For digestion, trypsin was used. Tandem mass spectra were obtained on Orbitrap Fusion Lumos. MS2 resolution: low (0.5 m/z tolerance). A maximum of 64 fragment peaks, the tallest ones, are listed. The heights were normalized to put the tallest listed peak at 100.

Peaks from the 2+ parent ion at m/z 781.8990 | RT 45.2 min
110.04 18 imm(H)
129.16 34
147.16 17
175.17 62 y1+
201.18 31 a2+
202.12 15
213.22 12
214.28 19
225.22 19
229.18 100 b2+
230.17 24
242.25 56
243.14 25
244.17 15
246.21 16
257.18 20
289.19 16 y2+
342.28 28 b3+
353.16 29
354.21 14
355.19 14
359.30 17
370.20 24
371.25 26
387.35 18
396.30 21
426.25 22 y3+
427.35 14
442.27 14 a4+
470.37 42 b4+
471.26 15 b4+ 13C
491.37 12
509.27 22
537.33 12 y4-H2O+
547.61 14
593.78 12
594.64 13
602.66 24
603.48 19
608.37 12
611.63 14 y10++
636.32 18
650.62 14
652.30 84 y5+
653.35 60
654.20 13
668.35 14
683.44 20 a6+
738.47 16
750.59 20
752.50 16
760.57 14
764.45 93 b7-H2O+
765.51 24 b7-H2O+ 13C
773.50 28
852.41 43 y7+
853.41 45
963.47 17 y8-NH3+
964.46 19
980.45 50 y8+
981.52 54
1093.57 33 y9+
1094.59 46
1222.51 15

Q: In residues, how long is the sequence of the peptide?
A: It contains 13 residues.

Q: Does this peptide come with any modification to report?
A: No, nothing to report.

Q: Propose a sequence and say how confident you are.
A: VEIQLQAEPEHNR [0.99]

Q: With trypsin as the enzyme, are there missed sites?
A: No, none.

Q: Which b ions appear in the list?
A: b2, b3 and b4.

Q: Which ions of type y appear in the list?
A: y1, y2, y3, y5, y7, y8, y9 and y10.